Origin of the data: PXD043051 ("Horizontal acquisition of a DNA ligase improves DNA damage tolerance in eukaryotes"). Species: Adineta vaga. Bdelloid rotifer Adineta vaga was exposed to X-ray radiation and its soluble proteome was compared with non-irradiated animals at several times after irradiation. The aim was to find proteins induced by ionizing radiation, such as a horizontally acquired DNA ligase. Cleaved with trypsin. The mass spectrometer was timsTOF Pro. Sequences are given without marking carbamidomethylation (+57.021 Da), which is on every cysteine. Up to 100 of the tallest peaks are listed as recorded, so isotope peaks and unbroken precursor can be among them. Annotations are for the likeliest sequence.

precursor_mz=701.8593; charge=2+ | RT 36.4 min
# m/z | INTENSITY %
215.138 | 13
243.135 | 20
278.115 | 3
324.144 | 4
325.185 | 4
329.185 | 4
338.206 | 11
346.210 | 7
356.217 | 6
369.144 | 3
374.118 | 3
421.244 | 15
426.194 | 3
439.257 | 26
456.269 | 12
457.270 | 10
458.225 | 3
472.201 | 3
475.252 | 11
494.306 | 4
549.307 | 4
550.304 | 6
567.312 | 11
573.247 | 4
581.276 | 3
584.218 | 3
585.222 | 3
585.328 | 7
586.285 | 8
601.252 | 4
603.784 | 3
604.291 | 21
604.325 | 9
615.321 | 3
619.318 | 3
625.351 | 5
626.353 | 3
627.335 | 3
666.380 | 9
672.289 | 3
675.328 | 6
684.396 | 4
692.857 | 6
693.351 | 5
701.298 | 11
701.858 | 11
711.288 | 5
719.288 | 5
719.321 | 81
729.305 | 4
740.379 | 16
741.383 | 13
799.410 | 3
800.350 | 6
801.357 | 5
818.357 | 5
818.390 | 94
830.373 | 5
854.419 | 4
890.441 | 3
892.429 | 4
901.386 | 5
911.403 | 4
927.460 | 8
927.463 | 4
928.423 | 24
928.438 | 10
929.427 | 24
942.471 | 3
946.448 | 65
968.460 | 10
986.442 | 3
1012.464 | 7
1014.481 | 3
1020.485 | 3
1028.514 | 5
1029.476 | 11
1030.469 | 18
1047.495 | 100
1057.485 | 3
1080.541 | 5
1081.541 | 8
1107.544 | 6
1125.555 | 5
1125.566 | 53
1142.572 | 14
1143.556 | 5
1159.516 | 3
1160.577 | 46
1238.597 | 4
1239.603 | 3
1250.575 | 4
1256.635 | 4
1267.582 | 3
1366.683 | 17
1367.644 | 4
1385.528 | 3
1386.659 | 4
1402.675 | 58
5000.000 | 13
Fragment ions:
- y9, 1047.495
- y7, 818.390
- y6, 719.321
- y8, 946.448
- y10, 1160.577
- b4-H2O, 439.257
- y8-NH3, 929.427
- y5, 604.291
- b2, 243.135
- y9-NH3, 1030.469
- y10-H2O, 1142.572
- a2, 215.138
- parent^2, 701.858
- b3-H2O, 338.206
- b5-H2O, 567.312
- y4, 475.252
- y9-H2O, 1029.476
- y8-H2O, 928.438
- b6-H2O, 666.380
- y5-H2O, 586.285
- b5, 585.328
- y3, 346.210
- b3, 356.217
- parent-H2O^2, 692.857
- y10-NH3, 1143.556
- b6, 684.396
- b11-H2O, 1238.597
- y3-NH3, 329.185
- y11-NH3, 1256.635
- b11-H2O M+1, 1239.603
- y4-NH3, 458.225
- int(DEE), 374.118
- b7, 799.410
- int(QVDE), 472.201
Candidates:
#1 ELLTQVDEEQAK: near certain, 99%
Modified residues: none
Chemical formula: C59H99N15O24
Precursor error: +3.8 ppm
Share of listed intensity explained: 58%
Bond coverage: 8 of 11
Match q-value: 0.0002
Measured neutral mass: 1401.704 Da